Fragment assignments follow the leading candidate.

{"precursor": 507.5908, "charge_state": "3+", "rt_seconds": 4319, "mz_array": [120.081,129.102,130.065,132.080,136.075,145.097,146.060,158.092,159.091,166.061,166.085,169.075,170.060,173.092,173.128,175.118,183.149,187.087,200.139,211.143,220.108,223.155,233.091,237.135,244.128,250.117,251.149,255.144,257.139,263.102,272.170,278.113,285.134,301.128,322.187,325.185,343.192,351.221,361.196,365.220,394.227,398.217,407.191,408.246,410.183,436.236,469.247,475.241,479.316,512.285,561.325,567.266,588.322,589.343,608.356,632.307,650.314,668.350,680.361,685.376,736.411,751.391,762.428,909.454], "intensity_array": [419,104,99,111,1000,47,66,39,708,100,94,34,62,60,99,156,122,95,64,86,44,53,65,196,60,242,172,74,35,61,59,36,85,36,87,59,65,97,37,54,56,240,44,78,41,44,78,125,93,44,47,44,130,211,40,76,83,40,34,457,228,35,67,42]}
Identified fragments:
175.118 y1 +R
361.196 y2 +W
475.241 y3 +N
588.322 y4 +L
685.376 y5 +P
343.192 y5^2
436.236 y6^2 +W
244.128 b2 +KD
650.314 b6
158.092 y1-17
668.350 y5-17
632.307 b6-18
410.183 b7-17^2
145.097 AT-28 internal
173.092 AT internal
183.149 PL-28 internal
211.143 PL internal
301.128 NW internal
325.185 PLN internal
407.191 AATY internal
136.075 imm Y
159.091 imm W
Assignment: KDAATYWPLNWR
Reliability: high
Alternatives: none in contention
Bond coverage: 7 of 11 | Order taken from the database: K1-D2, A3-Y6

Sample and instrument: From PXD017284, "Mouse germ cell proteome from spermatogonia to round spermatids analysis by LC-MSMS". The sample under study is from Mus musculus. Sample conditions: material: male germ cells; fraction: fraction 5. The digesting enzyme was trypsin. These are HCD spectra acquired on Q Exactive HF.